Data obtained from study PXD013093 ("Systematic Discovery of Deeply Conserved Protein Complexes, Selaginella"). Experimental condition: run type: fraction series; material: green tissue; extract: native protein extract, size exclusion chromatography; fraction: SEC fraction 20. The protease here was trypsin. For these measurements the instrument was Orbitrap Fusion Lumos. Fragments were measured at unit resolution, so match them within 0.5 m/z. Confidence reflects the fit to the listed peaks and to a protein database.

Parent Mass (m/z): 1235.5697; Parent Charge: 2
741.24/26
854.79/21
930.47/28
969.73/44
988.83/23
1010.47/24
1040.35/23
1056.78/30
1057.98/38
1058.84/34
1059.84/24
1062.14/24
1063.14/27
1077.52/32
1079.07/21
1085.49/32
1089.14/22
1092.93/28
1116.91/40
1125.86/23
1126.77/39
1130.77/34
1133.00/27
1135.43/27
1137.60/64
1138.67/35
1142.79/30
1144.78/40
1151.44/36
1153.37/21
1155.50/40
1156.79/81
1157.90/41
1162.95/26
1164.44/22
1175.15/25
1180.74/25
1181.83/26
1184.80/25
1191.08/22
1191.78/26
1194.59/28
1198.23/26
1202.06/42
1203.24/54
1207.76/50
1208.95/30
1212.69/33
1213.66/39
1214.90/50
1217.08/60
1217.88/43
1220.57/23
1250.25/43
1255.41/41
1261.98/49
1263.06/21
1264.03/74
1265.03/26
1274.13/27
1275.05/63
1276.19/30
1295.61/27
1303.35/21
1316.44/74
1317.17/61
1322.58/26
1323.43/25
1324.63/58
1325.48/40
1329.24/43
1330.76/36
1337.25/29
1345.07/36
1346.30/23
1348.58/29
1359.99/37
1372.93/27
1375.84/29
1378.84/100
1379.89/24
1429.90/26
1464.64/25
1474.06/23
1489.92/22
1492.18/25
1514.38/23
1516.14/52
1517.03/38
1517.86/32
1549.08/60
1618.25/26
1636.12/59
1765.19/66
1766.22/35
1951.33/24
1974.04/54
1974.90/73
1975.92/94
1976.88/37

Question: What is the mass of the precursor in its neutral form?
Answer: Evaluating 2 × (m/z − 1.00728) gives 2469.125 Da.

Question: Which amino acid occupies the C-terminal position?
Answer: K (lysine).

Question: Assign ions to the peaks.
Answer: y8 (854.79); y9 (969.73); y10 (1116.91); y11 (1264.03); y12 (1378.84); y13 (1492.18); y14 (1549.08); y15 (1636.12); y16 (1765.19); y18 (1951.33); b11 (1092.93); b12 (1207.76); y13-H2O or a14 (1474.06); b12 M+1 (1208.95); y11 M+1 (1265.03); y12 M+1 (1379.89); y16 M+1 (1766.22)

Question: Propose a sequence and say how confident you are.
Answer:
* EAFTASVESGLDFFDTAEVYGSK 0.99

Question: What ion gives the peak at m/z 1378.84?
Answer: m/z 1378.84 is assigned as y12, that is, the last 12 residues (DFFDTAEVYGSK), charge 1+.

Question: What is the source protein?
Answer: NADP-dependent oxidoreductase domain-containing protein (SELMODRAFT_271529, D8SFF8), residues 74 to 96; number of other genes with the same peptide: 1.

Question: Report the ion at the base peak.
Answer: The peak at m/z 1378.84 is y12: the last 12 residues (DFFDTAEVYGSK), charge 1+.